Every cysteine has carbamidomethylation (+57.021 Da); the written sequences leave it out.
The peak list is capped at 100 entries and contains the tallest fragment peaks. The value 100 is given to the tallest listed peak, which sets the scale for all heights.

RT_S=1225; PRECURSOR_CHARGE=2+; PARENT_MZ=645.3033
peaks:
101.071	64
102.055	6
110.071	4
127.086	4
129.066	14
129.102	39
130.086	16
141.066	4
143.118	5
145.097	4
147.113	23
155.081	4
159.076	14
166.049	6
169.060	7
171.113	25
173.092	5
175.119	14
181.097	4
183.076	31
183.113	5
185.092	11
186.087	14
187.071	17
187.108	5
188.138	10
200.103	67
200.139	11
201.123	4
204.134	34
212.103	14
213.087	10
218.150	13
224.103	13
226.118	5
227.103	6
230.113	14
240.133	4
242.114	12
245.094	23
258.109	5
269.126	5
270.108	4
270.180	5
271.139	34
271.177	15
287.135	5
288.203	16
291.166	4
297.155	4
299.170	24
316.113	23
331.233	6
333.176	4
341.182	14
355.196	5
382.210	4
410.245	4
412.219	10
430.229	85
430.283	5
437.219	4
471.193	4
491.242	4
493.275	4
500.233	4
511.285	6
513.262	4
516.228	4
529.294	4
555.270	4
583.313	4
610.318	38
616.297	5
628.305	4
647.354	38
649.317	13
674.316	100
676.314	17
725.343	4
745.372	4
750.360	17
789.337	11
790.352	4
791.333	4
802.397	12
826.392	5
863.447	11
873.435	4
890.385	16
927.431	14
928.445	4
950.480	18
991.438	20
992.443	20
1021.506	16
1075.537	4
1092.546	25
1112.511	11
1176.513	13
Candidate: IGQTTDPM[Oxidation]PEGK (confidence 99%)
Modifications: oxidation on M8 | Chemical formula: C53H88N14O21S | Calculated monoisotopic mass: 1288.5969 Da | Error: -3.8 ppm | Matched intensity: 45% | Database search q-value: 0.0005 | Observed mass: 1288.592 Da | Residues the ladder does not order: P7-M8
Assigned peaks: y1 (147.113) | y2 (204.134) | y3 (333.176) | y4 (430.229) | y6 (674.316) | y7 (789.337) | y8 (890.385) | y9 (991.438) | y11 (1176.513) | b2 (171.113) | b3 (299.170) | b6 (616.297) | y1-H2O (129.102) | y1-NH3 (130.086) | y2-NH3 (187.108) | y4-H2O (412.219) | y5-CH4SO (513.262) | y6-CH4SO (610.318) | y7-CH4SO (725.343) | y8-CH4SO (826.392) | b4-H2O (382.210) | a2 (143.118) | a3 (271.177) | internal GQT-H2O (269.126) | internal GQT (287.135) | internal PM[Oxidation]PE (471.193) | Q immonium (101.071) | E immonium (102.055) | y9 M+1 (992.443)

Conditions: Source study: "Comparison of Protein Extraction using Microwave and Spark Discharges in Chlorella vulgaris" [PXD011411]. Organism of origin: Chlorella vulgaris. Experimental condition: material: whole cells; treatment: spark discharge; extract: pellet; time: directly processed. The protease here was trypsin. Spectra were recorded on Q Exactive using HCD fragmentation.